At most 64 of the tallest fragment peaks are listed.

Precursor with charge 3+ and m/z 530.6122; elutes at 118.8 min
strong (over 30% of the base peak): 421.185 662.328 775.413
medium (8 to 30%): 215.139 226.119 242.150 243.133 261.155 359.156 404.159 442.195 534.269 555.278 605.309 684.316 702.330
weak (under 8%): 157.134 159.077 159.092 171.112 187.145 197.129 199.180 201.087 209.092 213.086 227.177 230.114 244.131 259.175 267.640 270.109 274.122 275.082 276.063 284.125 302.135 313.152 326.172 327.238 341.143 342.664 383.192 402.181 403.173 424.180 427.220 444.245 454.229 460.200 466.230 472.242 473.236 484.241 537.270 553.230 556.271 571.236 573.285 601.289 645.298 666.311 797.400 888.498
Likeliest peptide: LESAAETLLGALC(cam)NK (0.99)
Chemical formula: C67H116N18O24S
Theoretical neutral mass: 1588.8131 Da
Bonds covered: 10 of 14
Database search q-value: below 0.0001
Protein match: Transcriptional regulator, TetR family (Rmet_4188, Q1LFM1)
Residues: 187-201
Protein's organism: Cupriavidus metallidurans
Observed mass: 1588.815 Da
Peaks accounted for:
- 662.33: y6
- 421.19: y3
- 775.41: y7
- 261.16: y2
- 534.27: y4
- 215.14: a2
- 684.32: b7-H2O
- 243.13: b2
- 605.31: y5
- 242.15: int. LGA
- 404.16: y3-NH3
- 702.33: b7
- 359.16: int. ESAA
- 275.08: int. C(cam)N
- 171.11: int. LG
- 201.09: int. AE
- 230.11: int. SAA
- 402.18: int. GALC(cam)
- 244.13: y2-NH3
- 284.13: int. AET-H2O
- 472.24: b5
- 797.40: b8-H2O
- 274.12: int. LC(cam)
- 159.08: int. SA
- 199.18: int. LL-CO
- 454.23: b5-H2O
- 383.19: b4-H2O
- 645.30: y6-NH3
- 302.14: int. AET
- 601.29: b6
- 267.64: y4²⁺
- 444.25: a5
- 403.17: y3-H2O
- 888.50: y8
- 227.18: int. LL
- 573.29: a6

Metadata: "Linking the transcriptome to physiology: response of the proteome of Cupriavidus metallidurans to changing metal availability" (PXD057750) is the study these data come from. Sampled organism(s): Cupriavidus metallidurans CH34. Conditions of this sample: medium: Tris-buffered mineral salt medium with sodium gluconate. Digestion of the proteins employed trypsin. Fragment spectra were generated by HCD and measured on Orbitrap Exploris 480.